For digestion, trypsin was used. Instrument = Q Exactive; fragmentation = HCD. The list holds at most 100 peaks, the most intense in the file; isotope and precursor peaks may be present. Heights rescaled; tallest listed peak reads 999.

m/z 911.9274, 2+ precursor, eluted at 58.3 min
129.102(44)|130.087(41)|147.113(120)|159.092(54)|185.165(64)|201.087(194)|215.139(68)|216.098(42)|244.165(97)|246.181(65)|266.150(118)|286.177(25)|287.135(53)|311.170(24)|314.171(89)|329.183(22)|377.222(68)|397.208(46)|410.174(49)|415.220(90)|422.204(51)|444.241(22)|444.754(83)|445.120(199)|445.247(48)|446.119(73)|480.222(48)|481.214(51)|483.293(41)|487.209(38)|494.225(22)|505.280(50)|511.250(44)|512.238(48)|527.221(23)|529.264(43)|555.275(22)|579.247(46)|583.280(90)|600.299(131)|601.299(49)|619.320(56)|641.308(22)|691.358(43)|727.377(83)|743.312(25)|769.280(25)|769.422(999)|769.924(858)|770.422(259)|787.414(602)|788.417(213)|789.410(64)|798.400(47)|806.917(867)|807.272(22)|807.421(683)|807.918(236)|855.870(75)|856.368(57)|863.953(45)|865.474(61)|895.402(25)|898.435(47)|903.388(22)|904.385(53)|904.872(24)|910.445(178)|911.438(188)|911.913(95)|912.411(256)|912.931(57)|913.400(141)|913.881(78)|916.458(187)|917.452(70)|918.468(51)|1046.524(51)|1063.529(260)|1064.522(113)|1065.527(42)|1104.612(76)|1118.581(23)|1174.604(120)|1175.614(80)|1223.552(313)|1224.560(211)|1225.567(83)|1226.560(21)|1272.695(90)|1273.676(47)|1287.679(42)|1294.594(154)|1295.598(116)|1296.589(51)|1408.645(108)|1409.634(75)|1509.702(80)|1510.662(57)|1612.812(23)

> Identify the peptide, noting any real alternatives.
1) AEITNAC[+57.0215]FEPANQMVK - 99%

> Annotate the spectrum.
{"147.113": "y1", "246.181": "y2", "377.222": "y3", "505.280": "y4", "619.320": "y5", "787.414": "y7", "916.458": "y8", "1063.529": "y9", "1223.552": "y10", "1294.594": "y11", "1408.645": "y12", "201.087": "b2", "314.171": "b3", "415.220": "b4", "529.264": "b5", "600.299": "b6", "129.102": "y1-H2O", "130.087": "y1-NH3", "898.435": "y8-H2O", "397.208": "b4-H2O", "511.250": "b5-H2O", "512.238": "b5-NH3", "583.280": "b6-NH3", "743.312": "b7-NH3", "286.177": "a3", "287.135": "TNA internal", "311.170": "ITN-H2O internal", "329.183": "ITN internal", "641.308": "PANQMV internal", "601.299": "b6 iso1", "788.417": "y7 iso1", "1224.560": "y10 iso1", "1225.567": "y10 iso2", "1226.560": "y10 iso3", "1295.598": "y11 iso1"}

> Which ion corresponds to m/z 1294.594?
m/z 1294.594 represents y11, namely the last 11 residues (ACFEPANQMVK), charge 1+.

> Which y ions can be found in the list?
y1, y2, y3, y4, y5, y7, y8, y9, y10, y11 and y12.

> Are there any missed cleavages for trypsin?
Missed sites: 0.

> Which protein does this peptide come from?
Tubulin alpha-1A chain (TUBA1A, Q71U36), residues 289 to 304; it is shared, with other genes numbering 5.